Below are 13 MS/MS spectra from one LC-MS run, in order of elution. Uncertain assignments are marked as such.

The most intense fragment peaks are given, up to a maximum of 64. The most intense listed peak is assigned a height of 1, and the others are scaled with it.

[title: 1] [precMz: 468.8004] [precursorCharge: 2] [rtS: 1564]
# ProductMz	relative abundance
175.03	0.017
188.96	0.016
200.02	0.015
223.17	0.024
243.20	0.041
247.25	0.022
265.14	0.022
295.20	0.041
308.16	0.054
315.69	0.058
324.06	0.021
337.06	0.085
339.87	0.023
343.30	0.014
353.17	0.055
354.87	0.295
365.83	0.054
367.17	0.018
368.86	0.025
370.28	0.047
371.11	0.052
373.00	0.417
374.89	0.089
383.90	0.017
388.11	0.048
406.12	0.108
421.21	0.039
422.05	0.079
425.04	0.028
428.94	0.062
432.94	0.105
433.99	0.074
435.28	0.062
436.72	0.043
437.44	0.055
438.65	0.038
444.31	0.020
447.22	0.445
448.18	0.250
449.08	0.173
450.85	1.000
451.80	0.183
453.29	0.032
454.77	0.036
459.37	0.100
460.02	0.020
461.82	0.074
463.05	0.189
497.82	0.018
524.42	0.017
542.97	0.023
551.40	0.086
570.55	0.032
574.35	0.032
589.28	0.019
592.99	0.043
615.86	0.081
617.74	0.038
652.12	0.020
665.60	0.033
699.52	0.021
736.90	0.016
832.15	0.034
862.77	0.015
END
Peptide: unidentified

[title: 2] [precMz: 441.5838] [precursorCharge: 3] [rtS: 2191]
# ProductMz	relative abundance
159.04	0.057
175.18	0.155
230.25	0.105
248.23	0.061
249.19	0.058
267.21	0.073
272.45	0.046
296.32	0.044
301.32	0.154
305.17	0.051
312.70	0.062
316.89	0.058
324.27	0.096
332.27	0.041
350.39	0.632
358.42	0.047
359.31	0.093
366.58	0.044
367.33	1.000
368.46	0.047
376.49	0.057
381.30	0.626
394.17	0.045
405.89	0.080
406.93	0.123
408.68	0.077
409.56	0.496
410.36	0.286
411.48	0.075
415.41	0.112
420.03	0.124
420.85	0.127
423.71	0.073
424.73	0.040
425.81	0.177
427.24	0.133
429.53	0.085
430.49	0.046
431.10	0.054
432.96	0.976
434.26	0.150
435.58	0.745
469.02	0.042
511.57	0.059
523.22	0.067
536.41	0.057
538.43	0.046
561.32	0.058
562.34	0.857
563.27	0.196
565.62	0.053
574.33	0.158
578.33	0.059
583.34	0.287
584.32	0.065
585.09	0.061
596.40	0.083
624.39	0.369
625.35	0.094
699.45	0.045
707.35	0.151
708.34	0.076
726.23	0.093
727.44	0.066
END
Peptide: no peptide assigned

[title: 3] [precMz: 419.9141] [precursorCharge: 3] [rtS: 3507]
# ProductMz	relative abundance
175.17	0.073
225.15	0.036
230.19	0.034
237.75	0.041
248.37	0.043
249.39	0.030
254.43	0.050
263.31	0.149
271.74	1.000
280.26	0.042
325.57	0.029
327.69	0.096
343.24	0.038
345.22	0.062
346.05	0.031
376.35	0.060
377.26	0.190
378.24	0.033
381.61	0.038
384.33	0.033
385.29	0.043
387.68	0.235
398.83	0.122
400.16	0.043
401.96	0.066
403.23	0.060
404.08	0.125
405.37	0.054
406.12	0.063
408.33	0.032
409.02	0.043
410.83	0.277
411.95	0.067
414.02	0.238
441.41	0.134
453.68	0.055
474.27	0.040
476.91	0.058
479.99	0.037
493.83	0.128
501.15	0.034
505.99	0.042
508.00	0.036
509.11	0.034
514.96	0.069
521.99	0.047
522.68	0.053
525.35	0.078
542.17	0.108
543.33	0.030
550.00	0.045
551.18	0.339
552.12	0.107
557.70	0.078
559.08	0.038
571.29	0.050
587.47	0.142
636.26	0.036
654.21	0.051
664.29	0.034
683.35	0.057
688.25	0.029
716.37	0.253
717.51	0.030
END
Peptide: [TMT6plex]-FPIENRPR [75%]
Fragment assignments:
175.17: y1
271.74: y4++
441.41: y7++
377.26: b1
474.27: b2
587.47: b3
716.37: b4
493.83: b6++
542.17: y4 or b7++
414.02: p-H2O+++
378.24: b1 iso1
717.51: b4 iso1

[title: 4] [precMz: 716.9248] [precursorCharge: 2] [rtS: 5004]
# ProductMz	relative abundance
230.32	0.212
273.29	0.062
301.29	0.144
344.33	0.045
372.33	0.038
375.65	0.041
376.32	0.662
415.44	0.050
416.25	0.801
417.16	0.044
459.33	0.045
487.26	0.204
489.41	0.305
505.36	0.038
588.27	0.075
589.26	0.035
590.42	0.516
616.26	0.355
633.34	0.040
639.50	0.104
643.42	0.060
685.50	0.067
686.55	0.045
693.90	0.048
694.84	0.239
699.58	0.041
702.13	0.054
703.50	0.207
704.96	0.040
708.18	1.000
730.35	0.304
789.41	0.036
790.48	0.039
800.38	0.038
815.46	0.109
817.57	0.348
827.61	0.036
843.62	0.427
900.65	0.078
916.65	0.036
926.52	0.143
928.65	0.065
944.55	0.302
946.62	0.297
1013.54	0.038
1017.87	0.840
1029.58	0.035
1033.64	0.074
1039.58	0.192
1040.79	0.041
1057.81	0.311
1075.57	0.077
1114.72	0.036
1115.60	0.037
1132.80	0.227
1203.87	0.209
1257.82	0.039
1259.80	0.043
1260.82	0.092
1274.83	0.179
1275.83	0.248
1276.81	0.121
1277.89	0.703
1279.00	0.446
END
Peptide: no confident match

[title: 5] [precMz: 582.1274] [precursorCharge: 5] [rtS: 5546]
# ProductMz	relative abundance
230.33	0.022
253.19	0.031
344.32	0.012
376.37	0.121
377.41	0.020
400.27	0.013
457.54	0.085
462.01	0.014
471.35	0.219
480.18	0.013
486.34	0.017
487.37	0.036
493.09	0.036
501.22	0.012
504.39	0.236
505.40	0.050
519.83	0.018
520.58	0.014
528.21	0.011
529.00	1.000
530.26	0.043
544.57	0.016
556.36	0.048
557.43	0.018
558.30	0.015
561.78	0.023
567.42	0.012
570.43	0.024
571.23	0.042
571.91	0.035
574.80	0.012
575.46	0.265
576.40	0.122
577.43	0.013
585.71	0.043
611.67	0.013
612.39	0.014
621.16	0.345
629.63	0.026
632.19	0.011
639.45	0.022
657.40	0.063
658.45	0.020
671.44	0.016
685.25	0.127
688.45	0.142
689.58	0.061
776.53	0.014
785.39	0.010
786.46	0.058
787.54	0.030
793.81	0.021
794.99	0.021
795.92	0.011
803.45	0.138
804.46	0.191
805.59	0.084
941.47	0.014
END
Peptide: unassigned

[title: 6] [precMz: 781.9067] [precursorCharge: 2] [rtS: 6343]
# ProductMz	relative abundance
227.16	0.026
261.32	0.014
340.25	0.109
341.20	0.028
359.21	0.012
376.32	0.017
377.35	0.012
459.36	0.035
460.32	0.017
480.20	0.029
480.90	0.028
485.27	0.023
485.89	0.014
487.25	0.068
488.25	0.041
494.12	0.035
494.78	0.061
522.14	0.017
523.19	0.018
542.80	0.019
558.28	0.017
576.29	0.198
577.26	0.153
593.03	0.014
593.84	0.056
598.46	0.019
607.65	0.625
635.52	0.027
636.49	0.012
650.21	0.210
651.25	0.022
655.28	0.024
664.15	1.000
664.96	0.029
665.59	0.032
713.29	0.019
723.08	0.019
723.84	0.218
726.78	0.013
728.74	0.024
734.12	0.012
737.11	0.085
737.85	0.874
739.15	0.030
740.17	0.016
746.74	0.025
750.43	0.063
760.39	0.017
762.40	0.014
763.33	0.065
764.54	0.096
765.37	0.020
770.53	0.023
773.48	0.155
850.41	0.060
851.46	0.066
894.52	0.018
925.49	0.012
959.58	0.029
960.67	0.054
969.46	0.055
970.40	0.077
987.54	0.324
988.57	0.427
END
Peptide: [TMT6plex]-EYLQSHPELFA [98%]
Fragment assignments:
576.29: y5
635.52: b3
763.33: b4
850.41: b5
987.54: b6
664.15: b9++
737.85: b10++
969.46: b6-H2O
970.40: b6-NH3
959.58: a6
607.65: b8++ or a3
636.49: b3 iso1

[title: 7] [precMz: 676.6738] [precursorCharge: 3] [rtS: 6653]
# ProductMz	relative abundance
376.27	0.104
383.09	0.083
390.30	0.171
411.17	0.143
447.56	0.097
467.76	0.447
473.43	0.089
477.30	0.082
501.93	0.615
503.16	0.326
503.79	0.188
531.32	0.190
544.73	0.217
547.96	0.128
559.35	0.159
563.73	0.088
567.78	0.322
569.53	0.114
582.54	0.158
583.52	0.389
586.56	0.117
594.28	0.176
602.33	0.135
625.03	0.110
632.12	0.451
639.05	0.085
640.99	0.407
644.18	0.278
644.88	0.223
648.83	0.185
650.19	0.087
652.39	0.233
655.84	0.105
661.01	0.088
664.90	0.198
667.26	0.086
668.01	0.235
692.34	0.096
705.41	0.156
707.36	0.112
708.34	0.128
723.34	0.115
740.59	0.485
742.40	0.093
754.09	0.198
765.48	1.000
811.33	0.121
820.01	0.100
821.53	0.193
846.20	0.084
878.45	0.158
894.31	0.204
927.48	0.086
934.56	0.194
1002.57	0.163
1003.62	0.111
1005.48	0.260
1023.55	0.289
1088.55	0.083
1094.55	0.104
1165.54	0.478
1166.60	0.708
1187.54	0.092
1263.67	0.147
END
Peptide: no reliable match

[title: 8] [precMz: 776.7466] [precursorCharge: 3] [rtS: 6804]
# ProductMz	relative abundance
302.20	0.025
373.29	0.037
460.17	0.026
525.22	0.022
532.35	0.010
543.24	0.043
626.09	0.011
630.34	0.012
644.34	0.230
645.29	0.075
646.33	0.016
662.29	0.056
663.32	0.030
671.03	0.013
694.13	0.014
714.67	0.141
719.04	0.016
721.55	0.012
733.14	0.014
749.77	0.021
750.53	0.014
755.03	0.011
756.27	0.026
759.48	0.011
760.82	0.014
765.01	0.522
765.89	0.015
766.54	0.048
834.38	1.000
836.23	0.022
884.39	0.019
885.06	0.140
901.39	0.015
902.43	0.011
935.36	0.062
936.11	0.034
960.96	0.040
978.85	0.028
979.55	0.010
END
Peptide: [Acetyl]-MQASTTPAAPAPSALPFDK[TMT6plex]R [99%]
Fragment assignments:
714.67: y11++
834.38: y14++
935.36: y16++
978.85: y17++
302.20: b2
373.29: b3
460.17: b4
662.29: b6
543.24: b5-H2O
644.34: b6-H2O
663.32: b6 iso1

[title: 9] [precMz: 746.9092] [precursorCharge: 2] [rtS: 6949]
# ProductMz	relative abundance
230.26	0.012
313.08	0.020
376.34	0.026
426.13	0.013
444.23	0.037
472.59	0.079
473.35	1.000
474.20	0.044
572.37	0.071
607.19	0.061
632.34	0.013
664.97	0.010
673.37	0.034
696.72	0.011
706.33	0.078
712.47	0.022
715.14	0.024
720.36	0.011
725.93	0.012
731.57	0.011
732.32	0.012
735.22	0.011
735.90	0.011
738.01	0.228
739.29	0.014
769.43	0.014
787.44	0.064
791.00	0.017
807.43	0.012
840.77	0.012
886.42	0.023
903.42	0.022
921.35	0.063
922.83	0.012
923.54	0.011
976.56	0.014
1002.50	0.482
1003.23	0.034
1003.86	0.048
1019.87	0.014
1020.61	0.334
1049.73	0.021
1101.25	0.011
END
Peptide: no peptide assigned

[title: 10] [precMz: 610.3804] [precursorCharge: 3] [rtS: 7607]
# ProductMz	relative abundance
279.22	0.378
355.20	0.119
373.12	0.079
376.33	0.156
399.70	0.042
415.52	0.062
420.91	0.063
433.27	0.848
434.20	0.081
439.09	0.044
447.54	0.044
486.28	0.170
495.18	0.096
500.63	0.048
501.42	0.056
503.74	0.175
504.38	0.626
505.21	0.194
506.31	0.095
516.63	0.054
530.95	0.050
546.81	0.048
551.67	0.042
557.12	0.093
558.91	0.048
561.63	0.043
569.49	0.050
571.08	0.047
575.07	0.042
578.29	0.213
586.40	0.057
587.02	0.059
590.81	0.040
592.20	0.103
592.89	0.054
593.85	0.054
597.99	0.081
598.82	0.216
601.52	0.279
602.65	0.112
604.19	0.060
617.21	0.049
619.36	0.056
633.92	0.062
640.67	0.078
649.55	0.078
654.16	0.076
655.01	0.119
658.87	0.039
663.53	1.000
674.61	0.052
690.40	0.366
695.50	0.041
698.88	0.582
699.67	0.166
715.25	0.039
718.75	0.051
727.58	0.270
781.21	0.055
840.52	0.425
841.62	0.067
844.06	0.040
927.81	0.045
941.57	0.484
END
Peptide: [TMT6plex]-VTALLLSNNGLAGK[TMT6plex] [98%]
Fragment assignments:
376.33: y1
433.27: y2
504.38: y3
674.61: y5
495.18: y8++
501.42: b3
840.52: b6
578.29: b9++
663.53: b11++
698.88: b12++
597.99: b10-H2O++
486.28: y3-H2O or y8-H2O++
727.58: b5 or b13++
434.20: y2 iso1
505.21: y3 iso1
841.62: b6 iso1

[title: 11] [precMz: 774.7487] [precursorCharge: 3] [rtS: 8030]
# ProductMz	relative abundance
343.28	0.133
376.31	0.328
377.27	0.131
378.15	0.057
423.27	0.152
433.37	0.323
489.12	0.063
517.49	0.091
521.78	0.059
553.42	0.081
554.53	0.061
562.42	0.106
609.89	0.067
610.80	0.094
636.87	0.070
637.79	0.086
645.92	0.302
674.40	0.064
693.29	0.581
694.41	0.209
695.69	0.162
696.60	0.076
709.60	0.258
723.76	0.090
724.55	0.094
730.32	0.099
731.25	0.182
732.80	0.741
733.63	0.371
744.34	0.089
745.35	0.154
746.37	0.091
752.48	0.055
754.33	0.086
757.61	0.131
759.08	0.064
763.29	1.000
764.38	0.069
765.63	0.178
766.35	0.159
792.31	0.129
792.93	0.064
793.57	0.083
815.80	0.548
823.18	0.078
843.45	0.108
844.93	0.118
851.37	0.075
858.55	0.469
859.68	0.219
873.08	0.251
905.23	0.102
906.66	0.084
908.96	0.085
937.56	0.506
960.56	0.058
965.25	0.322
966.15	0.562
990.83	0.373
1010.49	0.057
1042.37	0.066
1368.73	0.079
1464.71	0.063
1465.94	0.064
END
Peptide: [TMT6plex]-IPYAALPPLDHLVPC[Carbamidomethyl]TC[Carbamidomethyl]R [90%]
Fragment assignments:
693.29: y5
792.31: y6
905.23: y7
1042.37: y8
521.78: y8++
1464.71: y12
732.80: y12++
489.12: y12+++
990.83: y17++
343.28: b1
674.40: b4
745.35: b5
858.55: b6
709.60: b11++
766.35: b12++
815.80: b13++
851.37: y15-H2O++
937.56: b7-H2O
694.41: y5 iso1
746.37: b5 iso1
859.68: b6 iso1

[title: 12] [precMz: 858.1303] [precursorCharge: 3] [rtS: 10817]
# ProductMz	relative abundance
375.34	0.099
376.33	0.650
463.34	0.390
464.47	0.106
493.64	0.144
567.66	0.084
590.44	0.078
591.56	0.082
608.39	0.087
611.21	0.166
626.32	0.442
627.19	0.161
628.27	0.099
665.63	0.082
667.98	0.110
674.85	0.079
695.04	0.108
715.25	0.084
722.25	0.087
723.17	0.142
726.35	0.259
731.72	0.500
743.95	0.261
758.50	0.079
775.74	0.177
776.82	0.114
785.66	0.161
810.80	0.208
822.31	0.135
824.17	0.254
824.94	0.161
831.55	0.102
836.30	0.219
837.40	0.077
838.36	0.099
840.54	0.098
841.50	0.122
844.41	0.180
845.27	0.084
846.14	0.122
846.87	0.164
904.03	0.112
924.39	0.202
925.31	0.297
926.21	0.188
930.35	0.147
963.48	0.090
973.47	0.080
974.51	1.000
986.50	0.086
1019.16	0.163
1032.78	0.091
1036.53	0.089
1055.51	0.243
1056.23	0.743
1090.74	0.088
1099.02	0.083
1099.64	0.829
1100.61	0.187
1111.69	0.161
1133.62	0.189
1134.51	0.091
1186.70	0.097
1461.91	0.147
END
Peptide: [TMT6plex]-ITQDADLFSQLWAEVYSK[TMT6plex] [90%]
Fragment assignments:
376.33: y1
463.34: y2
626.32: y3
1111.69: y7
758.50: b5
986.50: b7
1133.62: b8
611.21: b9++
674.85: b10++
1461.91: b11
731.72: b11++
924.39: b14++
1055.51: b16++
1099.02: b17++
608.39: y3-H2O
464.47: y2 iso1
627.19: y3 iso1
1134.51: b8 iso1

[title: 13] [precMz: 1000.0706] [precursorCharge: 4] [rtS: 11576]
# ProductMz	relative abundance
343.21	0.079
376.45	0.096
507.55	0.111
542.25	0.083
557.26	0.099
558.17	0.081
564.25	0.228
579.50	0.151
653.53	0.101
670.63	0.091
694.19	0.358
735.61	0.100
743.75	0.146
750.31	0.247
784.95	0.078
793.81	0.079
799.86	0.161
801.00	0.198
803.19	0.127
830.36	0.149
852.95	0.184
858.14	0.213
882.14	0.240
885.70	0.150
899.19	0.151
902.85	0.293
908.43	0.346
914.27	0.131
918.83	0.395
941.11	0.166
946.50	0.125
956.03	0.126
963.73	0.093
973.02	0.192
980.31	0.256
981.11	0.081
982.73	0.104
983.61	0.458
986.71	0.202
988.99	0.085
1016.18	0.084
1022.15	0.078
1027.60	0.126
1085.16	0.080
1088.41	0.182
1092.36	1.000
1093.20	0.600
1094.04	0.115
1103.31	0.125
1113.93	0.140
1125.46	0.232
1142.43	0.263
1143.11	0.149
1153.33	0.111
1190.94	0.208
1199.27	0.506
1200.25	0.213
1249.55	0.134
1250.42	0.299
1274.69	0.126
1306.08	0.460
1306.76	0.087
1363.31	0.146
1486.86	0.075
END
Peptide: [TMT6plex]-LASAVGADVLM[Oxidation]ILTDVPAAIINYGK[TMT6plex]PNAQALGTVR [90%]
Fragment assignments:
1092.36: y19++
1199.27: y21++
1306.08: y23++
343.21: b1
694.19: b12++
1027.60: b19++

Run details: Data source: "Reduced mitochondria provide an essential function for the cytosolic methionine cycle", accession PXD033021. The sample is from Paratrimastix pyriformis. Sample details: material: cells; tmt channels: differential centrifugation subcellular fractions (LOPIT). The digestion used trypsin. Measured on Orbitrap Fusion (CID). Fragment tolerance: 0.5 m/z.